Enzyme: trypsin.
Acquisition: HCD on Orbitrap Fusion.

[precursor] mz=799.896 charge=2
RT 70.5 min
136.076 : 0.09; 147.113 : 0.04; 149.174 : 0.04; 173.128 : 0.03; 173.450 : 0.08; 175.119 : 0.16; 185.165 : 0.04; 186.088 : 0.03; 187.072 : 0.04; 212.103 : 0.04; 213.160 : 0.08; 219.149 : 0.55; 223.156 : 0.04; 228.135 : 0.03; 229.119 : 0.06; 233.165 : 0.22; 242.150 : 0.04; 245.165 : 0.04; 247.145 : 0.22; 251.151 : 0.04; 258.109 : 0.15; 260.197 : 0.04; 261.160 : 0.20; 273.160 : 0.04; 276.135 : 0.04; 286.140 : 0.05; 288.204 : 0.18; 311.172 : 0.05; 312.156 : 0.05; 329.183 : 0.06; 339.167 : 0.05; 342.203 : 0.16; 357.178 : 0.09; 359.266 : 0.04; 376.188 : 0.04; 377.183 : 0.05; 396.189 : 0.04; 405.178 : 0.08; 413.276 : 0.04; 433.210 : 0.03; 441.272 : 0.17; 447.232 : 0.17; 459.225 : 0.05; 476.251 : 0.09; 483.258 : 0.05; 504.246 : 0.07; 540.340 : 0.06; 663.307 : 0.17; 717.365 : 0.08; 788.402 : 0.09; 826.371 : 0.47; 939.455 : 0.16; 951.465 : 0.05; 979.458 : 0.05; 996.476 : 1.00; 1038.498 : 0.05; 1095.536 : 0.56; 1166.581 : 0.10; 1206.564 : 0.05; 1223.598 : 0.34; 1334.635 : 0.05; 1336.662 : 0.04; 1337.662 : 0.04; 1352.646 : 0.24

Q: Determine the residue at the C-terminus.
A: R, that is, arginine.

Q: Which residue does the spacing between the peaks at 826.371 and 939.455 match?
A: The distance between the peaks is 113.084, which fits the residue mass of leucine or isoleucine (L/I), 113.084.

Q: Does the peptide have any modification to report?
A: No, none to report.

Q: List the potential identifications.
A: FVEGAVGIYSESGQR
Confidence: secure

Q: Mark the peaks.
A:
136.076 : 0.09 imm Y; 147.113 : 0.04 none; 149.174 : 0.04 none; 173.128 : 0.03 none; 173.450 : 0.08 none; 175.119 : 0.16 y1; 185.165 : 0.04 none; 186.088 : 0.03 int GQ; 187.072 : 0.04 int EG; 212.103 : 0.04 none; 213.160 : 0.08 none; 219.149 : 0.55 a2; 223.156 : 0.04 none; 228.135 : 0.03 int GAV; 229.119 : 0.06 int VE; 233.165 : 0.22 none; 242.150 : 0.04 none; 245.165 : 0.04 none; 247.145 : 0.22 b2; 251.151 : 0.04 none; 258.109 : 0.15 int EGA; 260.197 : 0.04 none; 261.160 : 0.20 none; 273.160 : 0.04 none; 276.135 : 0.04 none; 286.140 : 0.05 int VEG; 288.204 : 0.18 none; 311.172 : 0.05 none; 312.156 : 0.05 none; 329.183 : 0.06 none; 339.167 : 0.05 none; 342.203 : 0.16 none; 357.178 : 0.09 int VEGA; 359.266 : 0.04 none; 376.188 : 0.04 b3; 377.183 : 0.05 none; 396.189 : 0.04 none; 405.178 : 0.08 y7-NH3++; 413.276 : 0.04 none; 433.210 : 0.03 b4; 441.272 : 0.17 none; 447.232 : 0.17 y4; 459.225 : 0.05 none; 476.251 : 0.09 a5; 483.258 : 0.05 none; 504.246 : 0.07 b5; 540.340 : 0.06 none; 663.307 : 0.17 y6; 717.365 : 0.08 none; 788.402 : 0.09 none; 826.371 : 0.47 y7; 939.455 : 0.16 y8; 951.465 : 0.05 none; 979.458 : 0.05 y9-NH3; 996.476 : 1.00 y9; 1038.498 : 0.05 none; 1095.536 : 0.56 y10; 1166.581 : 0.10 y11; 1206.564 : 0.05 none; 1223.598 : 0.34 y12; 1334.635 : 0.05 y13-H2O; 1336.662 : 0.04 none; 1337.662 : 0.04 none; 1352.646 : 0.24 y13

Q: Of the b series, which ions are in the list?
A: b2, b3, b4 and b5.

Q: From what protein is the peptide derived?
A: Autotransporter domain-containing protein (HMPREF0397_1414, D5RDX9), residues 680 to 694.

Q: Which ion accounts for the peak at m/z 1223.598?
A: m/z 1223.598 is assigned as y12, that is, the last 12 residues (GAVGIYSESGQR), charge 1+.